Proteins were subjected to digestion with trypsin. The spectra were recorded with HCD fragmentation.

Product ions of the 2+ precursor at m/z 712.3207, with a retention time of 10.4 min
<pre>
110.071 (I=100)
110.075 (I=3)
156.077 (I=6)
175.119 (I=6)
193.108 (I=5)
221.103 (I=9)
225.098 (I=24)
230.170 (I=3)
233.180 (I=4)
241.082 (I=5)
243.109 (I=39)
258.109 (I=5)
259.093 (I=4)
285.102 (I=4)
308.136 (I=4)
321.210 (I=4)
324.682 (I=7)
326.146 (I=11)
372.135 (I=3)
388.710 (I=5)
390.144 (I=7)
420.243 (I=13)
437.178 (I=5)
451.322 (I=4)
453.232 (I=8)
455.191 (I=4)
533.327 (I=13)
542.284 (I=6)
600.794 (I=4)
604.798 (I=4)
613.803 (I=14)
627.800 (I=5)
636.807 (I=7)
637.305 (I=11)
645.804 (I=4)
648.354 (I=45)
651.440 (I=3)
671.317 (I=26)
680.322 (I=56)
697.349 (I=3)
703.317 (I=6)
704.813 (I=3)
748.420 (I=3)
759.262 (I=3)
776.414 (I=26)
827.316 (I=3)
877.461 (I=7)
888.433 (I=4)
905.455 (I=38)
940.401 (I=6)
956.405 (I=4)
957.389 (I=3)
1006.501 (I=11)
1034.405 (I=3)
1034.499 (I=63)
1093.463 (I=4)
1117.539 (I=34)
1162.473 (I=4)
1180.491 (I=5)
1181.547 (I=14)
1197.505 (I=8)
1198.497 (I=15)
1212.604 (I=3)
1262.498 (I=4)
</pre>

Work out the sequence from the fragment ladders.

In neutral form, the 2+ precursor at m/z 712.3207 has a mass of 1422.627 Da.

The b ladder begins at 1.007 (a proton) and is read from the N-terminus:
b1 420.243: +419.236 = D with the terminal +304.21
b2 533.327: +113.084 = L/I
b3 648.354: +115.027 = D
b4 776.414: +128.060 = Q
b5 905.455: +129.041 = E
b6 1034.499: +129.044 = E
Spacing between the final b ion and MH+ minus water: 371.12 = a gap, not read here

The steps fix (tmtpro)-DLDQEE[371.12], where a mass stands for residues that they leave open. Read L as L or I.

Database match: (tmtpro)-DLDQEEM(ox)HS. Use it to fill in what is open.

Gap 371.12 -> M(ox)HS (371.126)
The whole peptide comes to 1422.626 Da, against 1422.627 measured.

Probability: 99%
Peak annotations: y2+ at 243.109, y3+ at 390.144, b1+ at 420.243, b2+ at 533.327, b3+ at 648.354, b4+ at 776.414, b5+ at 905.455, b6+ at 1034.499, y2-H2O+ at 225.098, y3-CH4SO+ at 326.146, y3-H2O+ at 372.135, y4-CH4SO+ at 455.191, y6-NH3+ at 759.262, y7-CH4SO+ at 827.316, y8-CH4SO+ at 940.401, b5-NH3+ at 888.433, b7-CH4SO+ at 1117.539, a4+ at 748.420, a5+ at 877.461, a6+ at 1006.501, precursor-CH4SO++ at 680.322, precursor-H2O++ at 703.317, EE-H2O internal at 241.082, QE internal at 258.109, EE internal at 259.093, M(ox)H internal at 285.102, imm. H at 110.071